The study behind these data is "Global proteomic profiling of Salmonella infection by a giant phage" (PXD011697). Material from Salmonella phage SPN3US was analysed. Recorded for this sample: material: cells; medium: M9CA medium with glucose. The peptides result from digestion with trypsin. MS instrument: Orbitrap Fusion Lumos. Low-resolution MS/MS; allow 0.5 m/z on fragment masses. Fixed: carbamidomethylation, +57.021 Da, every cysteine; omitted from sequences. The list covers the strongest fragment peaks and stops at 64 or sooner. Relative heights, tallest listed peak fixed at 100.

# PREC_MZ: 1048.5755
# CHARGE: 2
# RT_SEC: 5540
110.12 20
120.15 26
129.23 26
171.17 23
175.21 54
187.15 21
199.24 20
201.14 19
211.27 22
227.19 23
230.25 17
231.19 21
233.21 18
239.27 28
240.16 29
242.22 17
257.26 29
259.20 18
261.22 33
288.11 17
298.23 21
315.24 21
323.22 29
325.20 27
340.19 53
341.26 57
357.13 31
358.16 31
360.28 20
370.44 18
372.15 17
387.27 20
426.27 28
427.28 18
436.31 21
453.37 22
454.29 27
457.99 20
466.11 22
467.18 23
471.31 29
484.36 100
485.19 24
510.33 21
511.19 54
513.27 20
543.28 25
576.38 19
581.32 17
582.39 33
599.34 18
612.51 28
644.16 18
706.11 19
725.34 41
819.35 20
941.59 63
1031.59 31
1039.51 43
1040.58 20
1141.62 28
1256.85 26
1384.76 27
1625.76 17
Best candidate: QQTIGALQDTVSELQPVLR (confident)
Monoisotopic mass: 2095.1273 Da | Mass error: +4.3 ppm | Explained intensity: 54% | Cleavages seen: 14 of 18 | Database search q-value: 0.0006 | Precursor neutral mass: 2095.136 Da
Ions assigned: 175.21 y1 | 239.27 b2-18 | 240.16 b2-17 | 257.26 b2 | 288.11 y2 | 340.19 b3-18 | 341.26 b3-17 | 358.16 b3 | 387.27 y3 | 453.37 b4-18 | 454.29 b4-17 | 471.31 b4 | 484.36 y4 | 485.19 y4+i | 510.33 b5-18 | 511.19 b5-17 | 581.32 b6-18 | 582.39 b6-17 | 599.34 b6 | 612.51 y5 | 725.34 y6 | 941.59 y8 | 1039.51 precursor-18^2 | 1141.62 y10 | 1256.85 y11 | 1384.76 y12 | 1625.76 y15